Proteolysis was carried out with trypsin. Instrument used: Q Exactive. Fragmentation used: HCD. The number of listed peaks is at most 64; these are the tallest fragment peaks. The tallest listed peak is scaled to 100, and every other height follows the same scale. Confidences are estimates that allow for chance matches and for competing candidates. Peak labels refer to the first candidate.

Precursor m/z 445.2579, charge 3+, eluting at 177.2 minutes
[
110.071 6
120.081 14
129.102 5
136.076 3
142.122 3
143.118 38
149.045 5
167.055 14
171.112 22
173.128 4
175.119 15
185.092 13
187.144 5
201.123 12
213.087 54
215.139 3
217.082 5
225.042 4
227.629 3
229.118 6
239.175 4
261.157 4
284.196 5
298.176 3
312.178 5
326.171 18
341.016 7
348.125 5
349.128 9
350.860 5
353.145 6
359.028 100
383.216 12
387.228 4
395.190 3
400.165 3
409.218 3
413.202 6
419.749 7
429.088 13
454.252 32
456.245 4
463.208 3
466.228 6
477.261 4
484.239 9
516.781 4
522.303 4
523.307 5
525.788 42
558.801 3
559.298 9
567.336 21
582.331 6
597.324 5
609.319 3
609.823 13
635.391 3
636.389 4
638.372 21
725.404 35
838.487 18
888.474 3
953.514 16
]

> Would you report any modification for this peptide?
No, none to report.

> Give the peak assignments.
110.07 [imm(H)]; 143.12 [a2]; 171.11 [b2]; 173.13 [int LS-CO]; 175.12 [y1]; 185.09 [int PD-CO]; 201.12 [int LS]; 213.09 [int PD]; 227.63 [y4++]; 229.12 [int DL]; 284.20 [b3]; 312.18 [y2]; 326.17 [int IPD]; 350.86 [y10+++]; 383.22 [y3]; 413.20 [int PDLS]; 419.75 [y8++]; 454.25 [y4]; 477.26 [y9++]; 484.24 [int PDLSA]; 516.78 [y10-H2O++]; 525.79 [y10++]; 567.34 [y5]; 582.33 [y11++]; 597.32 [int PDLSAI]; 638.37 [y6]; 725.40 [y7]; 838.49 [y8]; 953.51 [y9]

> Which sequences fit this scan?
GLIPDLSAIAAHR
Est. probability: 99%